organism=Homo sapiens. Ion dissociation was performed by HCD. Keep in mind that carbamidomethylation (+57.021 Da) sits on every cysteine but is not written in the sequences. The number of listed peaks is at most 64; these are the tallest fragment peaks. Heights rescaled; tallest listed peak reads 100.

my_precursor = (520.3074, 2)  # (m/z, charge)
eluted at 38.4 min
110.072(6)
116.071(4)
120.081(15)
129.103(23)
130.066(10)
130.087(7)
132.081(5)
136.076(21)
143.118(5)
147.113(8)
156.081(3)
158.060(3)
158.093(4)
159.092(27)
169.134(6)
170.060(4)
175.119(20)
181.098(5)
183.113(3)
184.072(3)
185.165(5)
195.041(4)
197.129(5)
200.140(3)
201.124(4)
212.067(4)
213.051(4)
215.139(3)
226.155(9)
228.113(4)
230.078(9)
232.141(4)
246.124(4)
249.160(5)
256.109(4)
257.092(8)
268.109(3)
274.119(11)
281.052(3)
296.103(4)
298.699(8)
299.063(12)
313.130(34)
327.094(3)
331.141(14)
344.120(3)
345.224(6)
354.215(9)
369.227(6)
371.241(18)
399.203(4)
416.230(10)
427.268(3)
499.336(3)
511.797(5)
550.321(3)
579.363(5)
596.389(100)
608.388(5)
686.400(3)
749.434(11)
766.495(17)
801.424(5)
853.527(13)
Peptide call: WSGIPKPVR, 0.99
PTMs: none
Calculated monoisotopic mass: 1038.5974 Da
Matched intensity: 54%
Bonds covered: 7 of 8
Protein's organism: Homo sapiens
Order taken from the database: P7-V8
Peak labels:
110.072(6) ?
116.071(4) ?
120.081(15) ?
129.103(23) ?
130.066(10) ?
130.087(7) ?
132.081(5) ?
136.076(21) ?
143.118(5) ?
147.113(8) ?
156.081(3) ?
158.060(3) ?
158.093(4) y1-17
159.092(27) imm. W
169.134(6) int(PV-28)
170.060(4) ?
175.119(20) y1
181.098(5) ?
183.113(3) ?
184.072(3) ?
185.165(5) ?
195.041(4) ?
197.129(5) int(PV)
200.140(3) ?
201.124(4) ?
212.067(4) ?
213.051(4) ?
215.139(3) ?
226.155(9) int(PK)
228.113(4) ?
230.078(9) ?
232.141(4) ?
246.124(4) a2
249.160(5) ?
256.109(4) b2-18
257.092(8) ?
268.109(3) ?
274.119(11) b2
281.052(3) ?
296.103(4) ?
298.699(8) y5^2
299.063(12) ?
313.130(34) b3-18
327.094(3) ?
331.141(14) b3
344.120(3) ?
345.224(6) ?
354.215(9) y3-17
369.227(6) ?
371.241(18) y3
399.203(4) ?
416.230(10) ?
427.268(3) y8^2
499.336(3) y4
511.797(5) precursor-17^2
550.321(3) ?
579.363(5) y5-17
596.389(100) y5
608.388(5) ?
686.400(3) ?
749.434(11) ?
766.495(17) y7
801.424(5) ?
853.527(13) y8